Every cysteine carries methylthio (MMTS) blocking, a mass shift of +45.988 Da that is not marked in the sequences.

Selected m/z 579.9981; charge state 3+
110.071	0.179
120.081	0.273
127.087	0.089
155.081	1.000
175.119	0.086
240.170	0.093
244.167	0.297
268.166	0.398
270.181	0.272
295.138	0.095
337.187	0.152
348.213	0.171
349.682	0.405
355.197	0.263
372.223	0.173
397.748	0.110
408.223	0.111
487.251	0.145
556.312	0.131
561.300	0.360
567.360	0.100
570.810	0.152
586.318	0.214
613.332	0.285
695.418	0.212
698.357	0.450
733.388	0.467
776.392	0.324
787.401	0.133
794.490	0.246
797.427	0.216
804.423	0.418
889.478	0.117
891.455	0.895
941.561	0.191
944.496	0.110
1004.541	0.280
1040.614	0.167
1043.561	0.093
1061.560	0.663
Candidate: SRPILQVFVHGESLR
Match confidence: 0.99
Modified residues: none
Formula: C78H128N24O21
Explained intensity: 35%
Bonds covered: 7 of 14
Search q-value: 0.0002
Protein's organism: Rattus norvegicus
Fragment matches:
110.071	0.179 [imm(H)]
120.081	0.273 [imm(F)]
127.087	0.089 [none]
155.081	1.000 [none]
175.119	0.086 [y1]
240.170	0.093 [none]
244.167	0.297 [none]
268.166	0.398 [none]
270.181	0.272 [none]
295.138	0.095 [none]
337.187	0.152 [none]
348.213	0.171 [b6²⁺]
349.682	0.405 [y6²⁺]
355.197	0.263 [none]
372.223	0.173 [none]
397.748	0.110 [b7²⁺]
408.223	0.111 [none]
487.251	0.145 [y4-NH3]
556.312	0.131 [none]
561.300	0.360 [y5]
567.360	0.100 [b5]
570.810	0.152 [none]
586.318	0.214 [y10²⁺]
613.332	0.285 [none]
695.418	0.212 [b6]
698.357	0.450 [y6]
733.388	0.467 [none]
776.392	0.324 [none]
787.401	0.133 [none]
794.490	0.246 [b7]
797.427	0.216 [y7]
804.423	0.418 [none]
889.478	0.117 [none]
891.455	0.895 [none]
941.561	0.191 [b8]
944.496	0.110 [y8]
1004.541	0.280 [none]
1040.614	0.167 [b9]
1043.561	0.093 [y9]
1061.560	0.663 [none]

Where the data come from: The sample under study is from Rattus norvegicus. Conditions of this sample: strain: BXH6 recombinant inbred; material: liver; genotype: wild type. The protease used was trypsin. Mass spectrometer: Orbitrap Exploris 480. Fragmentation method: HCD.